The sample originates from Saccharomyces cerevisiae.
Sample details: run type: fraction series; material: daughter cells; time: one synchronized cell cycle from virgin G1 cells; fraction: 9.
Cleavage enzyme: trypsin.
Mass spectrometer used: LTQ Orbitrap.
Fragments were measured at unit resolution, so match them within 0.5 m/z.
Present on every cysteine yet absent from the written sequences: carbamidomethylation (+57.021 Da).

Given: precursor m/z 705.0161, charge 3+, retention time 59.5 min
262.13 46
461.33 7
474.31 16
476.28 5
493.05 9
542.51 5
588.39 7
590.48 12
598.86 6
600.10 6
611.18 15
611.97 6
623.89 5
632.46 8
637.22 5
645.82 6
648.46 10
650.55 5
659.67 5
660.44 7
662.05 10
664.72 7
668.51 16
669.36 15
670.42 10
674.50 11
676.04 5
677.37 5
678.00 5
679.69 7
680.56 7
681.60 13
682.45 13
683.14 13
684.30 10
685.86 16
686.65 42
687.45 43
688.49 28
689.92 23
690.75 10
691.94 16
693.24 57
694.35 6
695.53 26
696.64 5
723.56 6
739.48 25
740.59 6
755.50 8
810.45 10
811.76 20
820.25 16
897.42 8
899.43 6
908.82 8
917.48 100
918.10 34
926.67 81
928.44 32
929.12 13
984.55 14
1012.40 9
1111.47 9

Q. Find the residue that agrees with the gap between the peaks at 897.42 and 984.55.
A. For a gap of 87.13, the match is serine (S), with residue mass 87.03.

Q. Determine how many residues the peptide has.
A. Residue count: 20.

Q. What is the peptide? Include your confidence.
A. EKGCETIVLVSSAGAHPDSR (confidence 0.99)

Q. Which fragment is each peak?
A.
262.13 y2
474.31 y4
493.05 y10^2+
542.51 y11^2+
598.86 y12^2+
611.18 y5
648.46 y13^2+
677.37 a6
687.45 b6-H2O or b13^2+
739.48 y7
740.59 y7 M+1
755.50 y15^2+
810.45 y8
820.25 y16^2+
897.42 y9
899.43 b8-H2O
917.48 b8
926.67 b18^2+
928.44 y18^2+
984.55 y10

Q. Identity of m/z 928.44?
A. m/z 928.44 corresponds to y18^2+, i.e. the last 18 residues (GCETIVLVSSAGAHPDSR), charge 2+.

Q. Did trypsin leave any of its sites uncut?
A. 1 (after K2).